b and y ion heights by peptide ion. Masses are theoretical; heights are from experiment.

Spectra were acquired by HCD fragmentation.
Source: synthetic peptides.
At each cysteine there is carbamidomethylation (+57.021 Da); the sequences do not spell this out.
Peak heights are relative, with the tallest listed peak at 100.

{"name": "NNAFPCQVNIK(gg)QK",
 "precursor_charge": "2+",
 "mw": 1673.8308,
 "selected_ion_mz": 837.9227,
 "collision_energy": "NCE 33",
 "peak_mz": [147.113, 229.093, 275.171, 300.130, 447.199, 517.309, 614.827, 630.393, 688.361, 744.436, 843.505, 971.563, 1131.594, 1228.647, 1375.715],
 "height": [6, 80, 7, 100, 4, 25, 18, 8, 5, 20, 14, 4, 8, 81, 10],
 "ion": ["y1+", "b2+", "y2+", "b3+", "b4+", "y3+", "y9++", "y4+", "y10++", "y5+", "y6+", "y7+", "y8+", "y9+", "y10+"]}

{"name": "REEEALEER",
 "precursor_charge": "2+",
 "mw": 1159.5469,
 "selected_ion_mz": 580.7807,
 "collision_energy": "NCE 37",
 "peak_mz": [175.119, 286.151, 304.162, 415.194, 433.204, 544.236, 546.288, 615.273, 617.325, 728.357, 746.368, 857.400, 875.411, 986.443, 1004.453],
 "height": [100, 11, 95, 17, 6, 25, 7, 38, 26, 45, 20, 72, 27, 35, 43],
 "ion": ["y1+", "b2+", "y2+", "b3+", "y3+", "b4+", "y4+", "b5+", "y5+", "b6+", "y6+", "b7+", "y7+", "b8+", "y8+"]}

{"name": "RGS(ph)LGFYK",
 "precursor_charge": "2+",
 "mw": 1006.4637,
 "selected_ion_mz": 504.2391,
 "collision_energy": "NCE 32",
 "peak_mz": [147.113, 214.130, 310.176, 381.128, 457.245, 514.266, 551.234, 627.350, 698.302, 861.365],
 "height": [100, 10, 66, 4, 6, 7, 39, 9, 54, 15],
 "ion": ["y1+", "b2+", "y2+", "b3+", "y3+", "y4+", "b5+", "y5+", "b6+", "b7+"]}

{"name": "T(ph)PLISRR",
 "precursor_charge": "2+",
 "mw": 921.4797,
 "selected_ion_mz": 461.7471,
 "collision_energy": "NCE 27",
 "peak_mz": [175.119, 322.714, 371.240, 418.252, 531.336, 644.420, 741.473],
 "height": [7, 10, 100, 4, 6, 2, 1],
 "ion": ["y1+", "y5++", "y6++", "y3+", "y4+", "y5+", "y6+"]}

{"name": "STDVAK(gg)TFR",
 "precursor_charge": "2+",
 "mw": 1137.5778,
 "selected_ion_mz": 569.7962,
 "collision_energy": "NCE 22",
 "peak_mz": [175.119, 189.087, 304.114, 322.187, 368.709, 403.182, 418.243, 423.235, 474.219, 475.756, 526.280, 665.373, 716.357, 736.410, 817.405, 835.478, 950.505, 964.473],
 "height": [8, 17, 46, 15, 4, 25, 7, 30, 14, 37, 11, 40, 18, 100, 7, 30, 46, 6],
 "ion": ["y1+", "b2+", "b3+", "y2+", "y5++", "b4+", "y6++", "y3+", "b5+", "y7++", "y8++", "y4+", "b6+", "y5+", "b7+", "y6+", "y7+", "b8+"]}